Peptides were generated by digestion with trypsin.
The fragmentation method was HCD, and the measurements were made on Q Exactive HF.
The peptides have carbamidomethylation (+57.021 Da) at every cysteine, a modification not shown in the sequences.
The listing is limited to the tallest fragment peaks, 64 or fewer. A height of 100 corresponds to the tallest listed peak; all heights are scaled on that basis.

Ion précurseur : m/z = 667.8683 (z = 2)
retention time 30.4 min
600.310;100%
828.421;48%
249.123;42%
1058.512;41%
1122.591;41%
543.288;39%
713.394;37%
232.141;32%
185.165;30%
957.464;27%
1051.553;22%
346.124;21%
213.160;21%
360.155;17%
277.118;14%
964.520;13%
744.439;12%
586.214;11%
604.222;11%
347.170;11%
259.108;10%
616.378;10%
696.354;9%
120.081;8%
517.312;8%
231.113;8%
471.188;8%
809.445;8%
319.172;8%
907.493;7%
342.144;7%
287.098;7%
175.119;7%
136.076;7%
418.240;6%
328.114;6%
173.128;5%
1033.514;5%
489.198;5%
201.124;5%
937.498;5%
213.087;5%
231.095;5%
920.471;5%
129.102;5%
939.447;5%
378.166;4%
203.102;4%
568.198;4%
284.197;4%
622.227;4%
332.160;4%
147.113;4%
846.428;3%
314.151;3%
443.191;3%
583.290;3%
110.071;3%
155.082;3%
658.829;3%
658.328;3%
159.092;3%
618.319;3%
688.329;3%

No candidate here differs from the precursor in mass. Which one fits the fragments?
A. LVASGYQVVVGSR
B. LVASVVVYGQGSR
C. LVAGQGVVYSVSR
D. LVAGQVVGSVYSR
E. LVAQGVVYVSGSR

Option A: LVASGYQVVVGSR. Count of matched b and y ions: 12 for A, 7 for B, 6 for C, 5 for D and 6 for E.

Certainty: high
Fragment matches:
* 175.119 = y1+
* 319.172 = y3+
* 418.240 = y4+
* 517.312 = y5+
* 616.378 = y6+
* 744.439 = y7+
* 907.493 = y8+
* 964.520 = y9+
* 1051.553 = y10+
* 1122.591 = y11+
* 213.160 = b2+
* 284.197 = b3+
* 185.165 = a2+
* 136.076 = immonium Y
Likely co-fragmented peptide: EFTEDLGPVDGR, charge 2, m/z 667.81; its peaks: y2+ 232.141, b2+ 277.118, y3+ 347.170, b3+ 378.166, y5+ 543.288, y6+ 600.310, y7+ 713.394, y8+ 828.421, y9+ 957.464, y10+ 1058.512